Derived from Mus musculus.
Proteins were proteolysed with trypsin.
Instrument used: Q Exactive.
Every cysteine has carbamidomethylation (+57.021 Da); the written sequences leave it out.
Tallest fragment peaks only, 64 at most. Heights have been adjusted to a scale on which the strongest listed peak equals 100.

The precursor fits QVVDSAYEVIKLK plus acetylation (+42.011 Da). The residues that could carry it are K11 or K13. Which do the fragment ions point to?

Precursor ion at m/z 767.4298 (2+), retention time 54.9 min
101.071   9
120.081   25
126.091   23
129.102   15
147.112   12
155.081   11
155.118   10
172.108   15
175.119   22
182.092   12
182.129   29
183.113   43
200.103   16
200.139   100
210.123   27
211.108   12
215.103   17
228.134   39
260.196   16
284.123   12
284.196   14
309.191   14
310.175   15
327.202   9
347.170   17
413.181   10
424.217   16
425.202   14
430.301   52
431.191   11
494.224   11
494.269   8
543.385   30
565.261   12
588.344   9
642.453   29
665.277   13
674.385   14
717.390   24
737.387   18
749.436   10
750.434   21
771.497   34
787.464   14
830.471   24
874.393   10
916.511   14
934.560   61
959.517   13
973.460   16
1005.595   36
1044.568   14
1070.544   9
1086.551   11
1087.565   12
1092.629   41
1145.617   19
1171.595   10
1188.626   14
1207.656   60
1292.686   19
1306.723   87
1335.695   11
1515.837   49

The ion evidence from y1 at 147.112 and y2 at 260.196 matches a modified K11 and not a modification on K13. The site of modification is K11; the peptide is QVVDSAYEVIK[Acetyl]LK.

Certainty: 0.99
Annotated peaks:
147.112  y1
260.196  y2
430.301  y3
543.385  y4
642.453  y5
771.497  y6
934.560  y7
1005.595  y8
1092.629  y9
1207.656  y10
1306.723  y11
228.134  b2
327.202  b3
129.102  y1-H2O
210.123  b2-H2O
211.108  b2-NH3
309.191  b3-H2O
310.175  b3-NH3
424.217  b4-H2O
425.202  b4-NH3
874.393  b8-H2O
973.460  b9-H2O
1086.551  b10-H2O
101.071  a1
200.139  a2
215.103  VD internal
284.196  IK[Acetyl] internal
126.091  immonium K(ac)-NH3